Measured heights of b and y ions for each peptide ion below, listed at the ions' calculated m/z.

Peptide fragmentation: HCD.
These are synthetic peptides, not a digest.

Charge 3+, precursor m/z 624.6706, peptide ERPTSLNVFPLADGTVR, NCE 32
175.119 80 y1
274.187 10 y2
286.151 30 b2
342.687 10 b6++
399.709 120 b7++
414.732 260 y8++
432.257 260 y4
449.243 130 b8++
488.267 50 y9++
522.777 20 b9++
547.283 110 y5
571.283 50 b5
618.321 280 y6
684.367 80 b6
731.405 160 y7
798.410 519 b7
828.457 999 y8
897.479 360 b8
975.526 90 y9
1044.547 170 b9

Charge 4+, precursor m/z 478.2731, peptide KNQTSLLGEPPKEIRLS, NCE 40
106.050 10 y1
243.145 40 b2
371.204 30 b3
373.232 40 y6++
375.235 20 y3
421.758 270 y7++
470.285 999 y8++
472.251 30 b4
488.319 110 y4
559.283 100 b5
563.317 80 y10++
617.362 120 y5
619.859 110 y11++
672.367 80 b6
676.401 10 y12++
745.457 100 y6
842.509 340 y7
939.562 200 y8
1125.626 20 y10

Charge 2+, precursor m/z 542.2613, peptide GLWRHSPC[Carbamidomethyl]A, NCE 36
171.113 170 b2
250.086 809 y2
325.680 350 b5++
347.138 989 y3
369.196 320 b6++
417.722 300 b7++
497.737 230 b8++
513.293 719 b4
650.352 420 b5
727.330 190 y6
737.384 999 b6
913.410 539 y7

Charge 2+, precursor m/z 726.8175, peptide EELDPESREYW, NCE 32
205.097 70 y1
259.092 240 b2
368.160 20 y2
372.177 20 b3
483.719 200 y7++
487.203 20 b4
653.304 20 y4
740.336 160 y5
869.379 80 y6
966.432 999 y7
1081.458 160 y8
1085.475 30 b9
1194.543 90 y9
1248.538 20 b10